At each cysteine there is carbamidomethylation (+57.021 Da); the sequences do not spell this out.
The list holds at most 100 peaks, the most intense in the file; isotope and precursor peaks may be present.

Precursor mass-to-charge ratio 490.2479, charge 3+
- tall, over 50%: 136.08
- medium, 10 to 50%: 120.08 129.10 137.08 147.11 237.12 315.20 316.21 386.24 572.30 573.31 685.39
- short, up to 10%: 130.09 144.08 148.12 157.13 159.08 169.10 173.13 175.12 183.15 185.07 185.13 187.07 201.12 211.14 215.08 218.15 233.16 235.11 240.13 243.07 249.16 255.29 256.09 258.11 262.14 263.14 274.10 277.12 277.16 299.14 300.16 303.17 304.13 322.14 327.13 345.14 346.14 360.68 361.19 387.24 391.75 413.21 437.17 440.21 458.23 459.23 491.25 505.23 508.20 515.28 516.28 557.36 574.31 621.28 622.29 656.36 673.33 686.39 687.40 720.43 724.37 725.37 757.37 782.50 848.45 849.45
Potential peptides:
#1 LADSAYYIGEAPAK (confidence 99%)
Mods: none
Chemical formula: C67H101N15O22
Calculated monoisotopic mass: 1467.7246 Da
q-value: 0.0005
From protein: Biotin carboxylase (lpg1829, Q5ZUG9)
Species: Legionella pneumophila
Observed mass: 1467.722 Da
Stretches of unproven order: L1-A2, S4-A5
Peak identities:
129.10 → y1-H2O
130.09 → y1-NH3
136.08 → immonium Y
137.08 → immonium Y iso1
147.11 → y1
148.12 → y1 iso1
157.13 → a2
159.08 → internal SA
169.10 → internal AP
185.13 → b2
187.07 → internal AD
201.12 → y2-NH3
218.15 → y2
235.11 → internal AY
240.13 → internal APA
249.16 → internal YI-CO
256.09 → internal ADS-H2O
258.11 → internal GEA
274.10 → internal ADS
277.16 → internal YI
299.14 → internal YY-CO
300.16 → b3
304.13 → internal SAY-H2O
315.20 → y3
316.21 → y3 iso1
322.14 → internal SAY
327.13 → internal YY
345.14 → internal ADSA
386.24 → y4
387.24 → y4 iso1
437.17 → internal DSAY
440.21 → b5-H2O
458.23 → b5
515.28 → y5
572.30 → y6
573.31 → y6 iso1
574.31 → y6 iso2
621.28 → b6
622.29 → b6 iso1
685.39 → y7
686.39 → y7 iso1
687.40 → y7 iso2
848.45 → y8

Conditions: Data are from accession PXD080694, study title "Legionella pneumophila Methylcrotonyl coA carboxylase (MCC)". The study covers Legionella pneumophila subsp. pneumophila and Legionella pneumophila subsp. pneumophila str. Philadelphia 1. Experimental condition: strain: Philadelphia 1 (ATCC 33152); extract: StrepXT affinity purification, SDS-PAGE gel band. Proteins were subjected to digestion with trypsin. The data come from Orbitrap Exploris 240.